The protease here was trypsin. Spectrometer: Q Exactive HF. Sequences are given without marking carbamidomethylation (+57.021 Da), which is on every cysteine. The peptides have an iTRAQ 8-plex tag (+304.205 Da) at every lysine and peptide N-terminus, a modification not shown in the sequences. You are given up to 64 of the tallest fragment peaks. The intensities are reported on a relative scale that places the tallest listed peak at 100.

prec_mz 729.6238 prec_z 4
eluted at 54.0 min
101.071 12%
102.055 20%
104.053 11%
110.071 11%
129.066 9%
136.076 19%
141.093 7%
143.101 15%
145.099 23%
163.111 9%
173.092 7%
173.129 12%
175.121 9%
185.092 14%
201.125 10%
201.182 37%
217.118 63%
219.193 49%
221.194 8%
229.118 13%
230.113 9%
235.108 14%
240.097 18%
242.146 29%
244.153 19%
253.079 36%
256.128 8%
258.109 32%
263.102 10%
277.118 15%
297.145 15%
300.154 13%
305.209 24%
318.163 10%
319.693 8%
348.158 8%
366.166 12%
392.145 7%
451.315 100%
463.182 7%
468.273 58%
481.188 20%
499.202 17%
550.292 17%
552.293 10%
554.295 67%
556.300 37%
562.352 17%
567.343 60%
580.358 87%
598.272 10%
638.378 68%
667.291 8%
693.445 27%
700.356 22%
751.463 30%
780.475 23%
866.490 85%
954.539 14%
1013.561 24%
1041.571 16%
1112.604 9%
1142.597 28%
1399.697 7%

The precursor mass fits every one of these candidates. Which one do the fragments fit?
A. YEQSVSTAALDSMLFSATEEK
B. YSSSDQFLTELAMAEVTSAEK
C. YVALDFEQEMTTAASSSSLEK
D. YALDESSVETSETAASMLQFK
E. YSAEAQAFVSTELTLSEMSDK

Candidate C: YVALDFEQEMTTAASSSSLEK.

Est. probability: 99%
Fragment annotation: 101.07 imm Q, 102.06 imm E, 104.05 imm M, 136.08 imm Y, 173.09 internal TA, 173.13 internal SL-CO, 201.13 internal SL, 229.12 internal LD, 230.11 internal AAS, 235.11 internal DF-CO, 240.10 internal EQ-H2O, 258.11 internal EQ, 263.10 internal DF, 277.12 internal FE, 300.15 internal ALD, 305.21 tag ion, 392.15 internal DFE, 451.32 y1, 463.18 internal EMTT, 468.27 b1, 562.35 y2-H2O, 567.34 b2, 580.36 y2, 638.38 b3, 693.45 y3, 751.46 b4, 780.48 y4, 866.49 b5, 954.54 y6, 1013.56 b6, 1041.57 y7, 1112.60 y8, 1142.60 b7, 1399.70 b9